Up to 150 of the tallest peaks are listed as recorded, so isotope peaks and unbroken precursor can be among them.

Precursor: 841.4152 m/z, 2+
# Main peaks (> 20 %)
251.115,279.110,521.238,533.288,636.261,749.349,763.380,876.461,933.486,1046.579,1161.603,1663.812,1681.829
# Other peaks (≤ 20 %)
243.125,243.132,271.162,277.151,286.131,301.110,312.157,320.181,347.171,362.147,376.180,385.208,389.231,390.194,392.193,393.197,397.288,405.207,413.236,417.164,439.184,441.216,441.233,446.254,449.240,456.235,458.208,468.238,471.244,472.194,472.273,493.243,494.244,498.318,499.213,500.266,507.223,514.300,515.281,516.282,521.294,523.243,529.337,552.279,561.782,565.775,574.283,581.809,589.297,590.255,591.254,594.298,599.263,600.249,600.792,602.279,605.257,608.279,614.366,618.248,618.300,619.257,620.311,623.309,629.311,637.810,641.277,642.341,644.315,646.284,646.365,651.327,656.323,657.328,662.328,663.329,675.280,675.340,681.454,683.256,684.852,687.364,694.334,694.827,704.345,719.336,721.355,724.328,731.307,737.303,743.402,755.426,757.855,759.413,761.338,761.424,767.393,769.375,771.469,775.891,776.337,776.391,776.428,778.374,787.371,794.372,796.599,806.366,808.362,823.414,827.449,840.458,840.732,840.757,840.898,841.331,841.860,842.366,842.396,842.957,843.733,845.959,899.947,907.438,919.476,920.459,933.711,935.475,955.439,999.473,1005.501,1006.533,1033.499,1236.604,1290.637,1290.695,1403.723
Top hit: MFLEDLGLTESGLEK (99%)
Theoretical neutral mass: 1680.8280 Da
Mass error: -7.2 ppm
Bonds covered: 12 of 14
Peak assignments: 389.231 y3, 446.254 y4, 533.288 y5, 662.328 y6, 763.380 y7, 876.461 y8, 933.486 y9, 1046.579 y10, 1161.603 y11, 1290.637 y12, 1403.723 y13, 775.891 y14^2, 279.110 b2, 392.193 b3, 521.238 b4, 636.261 b5, 749.349 b6, 806.366 b7, 919.476 b8, 515.281 y5-H2O, 644.315 y6-H2O, 767.393 y14-NH3^2, 618.248 b5-H2O, 251.115 a2, 493.243 a4, 721.355 a6, 778.374 a7, 1681.829 precursor, 243.132 int LE, 471.244 int LEDL, 494.244 a4 13C, 663.329 y6 13C, 776.391 y14^2 13C

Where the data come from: Cleaved with trypsin.